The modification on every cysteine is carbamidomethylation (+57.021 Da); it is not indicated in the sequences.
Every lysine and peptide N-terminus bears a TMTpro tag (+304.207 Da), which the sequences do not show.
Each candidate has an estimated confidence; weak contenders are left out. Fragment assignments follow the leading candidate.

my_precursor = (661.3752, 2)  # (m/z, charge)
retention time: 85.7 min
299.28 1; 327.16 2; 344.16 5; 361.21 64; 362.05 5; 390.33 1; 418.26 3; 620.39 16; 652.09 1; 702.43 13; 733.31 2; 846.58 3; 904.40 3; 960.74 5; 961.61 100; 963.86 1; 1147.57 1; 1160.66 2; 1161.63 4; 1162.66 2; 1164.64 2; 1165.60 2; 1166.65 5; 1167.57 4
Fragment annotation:
  361.21 y2+ +WR
  702.43 y5+ +LLD
  904.40 y7+ +SD
  418.26 b1+ +L
  620.39 b3+ +SD
  846.58 b5+ +LL
  961.61 b6+ +D
  1147.57 b7+ +W
  344.16 y2-NH3+
  390.33 a1+
  362.05 y2+ M+1
Sequence: LSDLLDWR
ID confidence: 0.99
Intensity explained: 86%
Backbone bonds with an ion: 5 of 7
Taxon: Mus musculus
Neutral mass: 1320.736 Da
Order taken from the database: S2-D3

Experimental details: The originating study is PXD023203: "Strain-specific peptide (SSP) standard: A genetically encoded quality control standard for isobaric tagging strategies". Source species: Mus musculus. Sample conditions: material: liver; mixed channels: liver from 8 mouse strains (129S1/SvImJ, A/J, C57BL/6J, CAST/EiJ, NOD/ShiLtJ, NZO/HlLtJ, PWK/PhJ, WSB/EiJ). Protease for the digest: trypsin. Acquired on Orbitrap Eclipse with CID. Expect fragment mass errors of up to 0.5 m/z.